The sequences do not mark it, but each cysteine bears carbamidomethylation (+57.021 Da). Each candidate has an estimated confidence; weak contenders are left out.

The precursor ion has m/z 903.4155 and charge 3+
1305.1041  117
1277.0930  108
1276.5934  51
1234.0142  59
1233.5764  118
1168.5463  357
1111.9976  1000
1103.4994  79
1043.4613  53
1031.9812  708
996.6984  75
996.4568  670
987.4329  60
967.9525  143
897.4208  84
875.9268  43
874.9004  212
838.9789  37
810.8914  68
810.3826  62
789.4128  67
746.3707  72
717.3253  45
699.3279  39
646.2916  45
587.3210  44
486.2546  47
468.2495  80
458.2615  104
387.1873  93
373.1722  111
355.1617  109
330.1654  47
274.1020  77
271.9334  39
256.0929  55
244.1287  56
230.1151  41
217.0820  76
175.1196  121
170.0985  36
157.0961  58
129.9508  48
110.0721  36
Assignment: VGSELCAGWEEQFEVDREPSLDR
Match confidence: 99%
Also possible: nothing close
Theoretical neutral mass: 2707.2184 Da
Backbone bonds with an ion: 12 of 22
Organism: Homo sapiens
Fragment ions:
157.0961: b2
175.1196: y1
217.0820: internal-SE
244.1287: b3
256.0929: internal-GSE-H2O
274.1020: internal-GSE
330.1654: internal-SEL
355.1617: b4-H2O
373.1722: b4
387.1873: internal-GSEL
458.2615: a5
468.2495: b5-H2O
486.2546: b5
587.3210: y5
646.2916: b6
699.3279: y6-NH3
717.3253: b7
810.3826: y13++
810.8914: y13++ isotope
874.9004: y14++
897.4208: precursor-H2O+++
967.9525: y15++
996.4568: y16++
1031.9812: y17++
1103.4994: y18-NH3++
1111.9976: y18++
1168.5463: y19++
1276.5934: y21++
1277.0930: y21++ isotope
1305.1041: y22++

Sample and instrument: Sample: Homo sapiens. The sample: material: cell lysate affinity pull-down. enzyme=trypsin. The spectra come from Q Exactive Plus, and fragmentation was by HCD.